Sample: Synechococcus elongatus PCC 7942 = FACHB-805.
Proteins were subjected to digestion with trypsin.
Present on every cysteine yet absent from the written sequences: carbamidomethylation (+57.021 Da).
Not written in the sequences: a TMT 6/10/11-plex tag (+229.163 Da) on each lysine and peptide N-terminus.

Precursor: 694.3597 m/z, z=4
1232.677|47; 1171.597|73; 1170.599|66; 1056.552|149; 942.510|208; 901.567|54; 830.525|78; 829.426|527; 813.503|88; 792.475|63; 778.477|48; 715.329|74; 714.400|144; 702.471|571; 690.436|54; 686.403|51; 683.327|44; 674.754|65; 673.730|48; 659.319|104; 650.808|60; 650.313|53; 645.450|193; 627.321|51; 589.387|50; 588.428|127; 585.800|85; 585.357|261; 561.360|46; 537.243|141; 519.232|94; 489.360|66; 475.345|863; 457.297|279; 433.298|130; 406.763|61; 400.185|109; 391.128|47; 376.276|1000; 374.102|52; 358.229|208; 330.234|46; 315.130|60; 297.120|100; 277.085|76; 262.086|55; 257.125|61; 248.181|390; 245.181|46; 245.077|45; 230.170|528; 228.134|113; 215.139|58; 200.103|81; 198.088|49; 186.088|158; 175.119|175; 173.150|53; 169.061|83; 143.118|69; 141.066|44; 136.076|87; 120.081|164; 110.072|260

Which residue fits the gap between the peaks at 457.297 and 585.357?
For a gap of 128.060, the match is glutamine (Q), with residue mass 128.059.

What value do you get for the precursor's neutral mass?
That works out to 2773.410 Da: (m/z − 1.00728) × 4.

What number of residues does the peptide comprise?
21 amino acid residues.

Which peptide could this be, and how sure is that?
QVQEDLNNM[Oxidation]EIEGQAQGGLVK [probable]

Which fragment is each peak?
376.276 y1, 475.345 y2, 588.428 y3, 645.450 y4, 702.471 y5, 830.525 y6, 901.567 y7, 358.229 b1, 457.297 b2, 585.357 b3, 714.400 b4, 829.426 b5, 942.510 b6, 1056.552 b7, 1170.599 b8, 813.503 y6-NH3, 330.234 a1, 686.403 a4, 186.088 GQ internal, 200.103 QA internal, 228.134 VQ internal, 245.077 ED internal, 257.125 GQA internal, 262.086 NM[Oxidation] internal, 277.085 M[Oxidation]E internal, 297.120 EGQ-H2O internal, 315.130 EGQ internal, 391.128 NM[Oxidation]E internal, 230.170 whole tag, 1171.597 b8 13C

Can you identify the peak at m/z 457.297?
Ion b2 is the peak at m/z 457.297: the first 2 residues (QV), charge 1+.

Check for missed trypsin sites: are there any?
No, none.